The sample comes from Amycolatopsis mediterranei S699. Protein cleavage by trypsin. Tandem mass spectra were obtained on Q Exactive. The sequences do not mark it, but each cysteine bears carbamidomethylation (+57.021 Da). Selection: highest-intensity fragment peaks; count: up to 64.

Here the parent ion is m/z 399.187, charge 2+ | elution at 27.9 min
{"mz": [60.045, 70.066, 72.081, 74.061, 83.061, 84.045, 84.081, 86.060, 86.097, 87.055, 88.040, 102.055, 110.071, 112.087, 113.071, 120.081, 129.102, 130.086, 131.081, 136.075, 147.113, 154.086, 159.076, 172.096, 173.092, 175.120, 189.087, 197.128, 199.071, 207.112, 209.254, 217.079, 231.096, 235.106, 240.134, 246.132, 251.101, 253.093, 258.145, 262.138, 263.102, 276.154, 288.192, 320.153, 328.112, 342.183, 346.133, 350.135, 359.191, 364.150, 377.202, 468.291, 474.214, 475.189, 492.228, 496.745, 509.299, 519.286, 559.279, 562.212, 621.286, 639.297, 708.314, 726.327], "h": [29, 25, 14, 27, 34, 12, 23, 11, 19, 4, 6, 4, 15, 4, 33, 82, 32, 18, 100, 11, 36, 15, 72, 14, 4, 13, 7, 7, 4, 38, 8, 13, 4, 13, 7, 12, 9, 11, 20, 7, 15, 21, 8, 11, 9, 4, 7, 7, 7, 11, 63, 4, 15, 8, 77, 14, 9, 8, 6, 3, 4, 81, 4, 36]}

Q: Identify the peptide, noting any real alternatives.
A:
1) ASFDTEK (confidence 0.99)

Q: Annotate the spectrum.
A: {"60.045": "imm S", "74.061": "imm T", "84.045": "imm E-H2O", "84.081": "imm K-NH3", "88.040": "imm D", "102.055": "imm E", "120.081": "imm F", "129.102": "y(1)-H2O", "130.086": "y(1)-NH3", "131.081": "a(2)", "147.113": "y(1)", "159.076": "b(2)", "207.112": "int. SF-CO", "231.096": "int. TE", "235.106": "int. SF", "258.145": "y(2)-H2O", "263.102": "int. FD", "276.154": "y(2)", "320.153": "y(5)^2", "350.135": "int. SFD", "359.191": "y(3)-H2O", "364.150": "int. FDT", "377.202": "y(3)", "474.214": "y(4)-H2O", "492.228": "y(4)", "621.286": "y(5)-H2O", "639.297": "y(5)", "708.314": "y(6)-H2O", "726.327": "y(6)"}

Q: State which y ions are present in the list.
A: y1, y2, y3, y4, y5 and y6.

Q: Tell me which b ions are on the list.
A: b2.

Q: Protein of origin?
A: Large ribosomal subunit protein uL1 (rplA, A0A9R0NR46), residues 178 to 184.